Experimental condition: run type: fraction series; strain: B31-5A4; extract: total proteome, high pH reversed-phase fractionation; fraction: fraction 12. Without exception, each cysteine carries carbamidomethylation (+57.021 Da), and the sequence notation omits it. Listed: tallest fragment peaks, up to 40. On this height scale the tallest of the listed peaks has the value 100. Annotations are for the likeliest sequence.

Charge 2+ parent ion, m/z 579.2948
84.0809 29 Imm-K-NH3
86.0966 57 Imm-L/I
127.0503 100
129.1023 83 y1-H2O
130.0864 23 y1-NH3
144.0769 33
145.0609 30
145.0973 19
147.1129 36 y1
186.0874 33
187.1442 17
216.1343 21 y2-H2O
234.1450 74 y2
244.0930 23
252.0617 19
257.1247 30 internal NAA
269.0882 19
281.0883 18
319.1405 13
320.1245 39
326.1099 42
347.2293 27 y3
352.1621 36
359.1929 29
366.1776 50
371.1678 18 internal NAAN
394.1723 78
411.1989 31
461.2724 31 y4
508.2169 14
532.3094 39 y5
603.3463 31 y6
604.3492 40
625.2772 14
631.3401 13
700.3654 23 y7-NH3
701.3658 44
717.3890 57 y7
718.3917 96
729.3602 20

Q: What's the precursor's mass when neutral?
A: Multiplying (m/z − 1.00728) by 2 gives a neutral mass of 1156.575 Da.

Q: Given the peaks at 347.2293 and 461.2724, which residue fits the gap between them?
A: Here the gap is 114.0431, a match for asparagine (N) with its residue mass of 114.0429.

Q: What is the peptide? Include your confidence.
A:
* (+42.01)-NNGINAANLSK (confidence 90%)

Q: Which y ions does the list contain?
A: y1, y2, y3, y4, y5, y6 and y7.

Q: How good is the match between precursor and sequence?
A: m/z calculated: 579.2991. Resulting error: -7.4 ppm.

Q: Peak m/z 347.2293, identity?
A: The identity of the m/z 347.2293 peak is y3: the last 3 residues (LSK), charge 1+.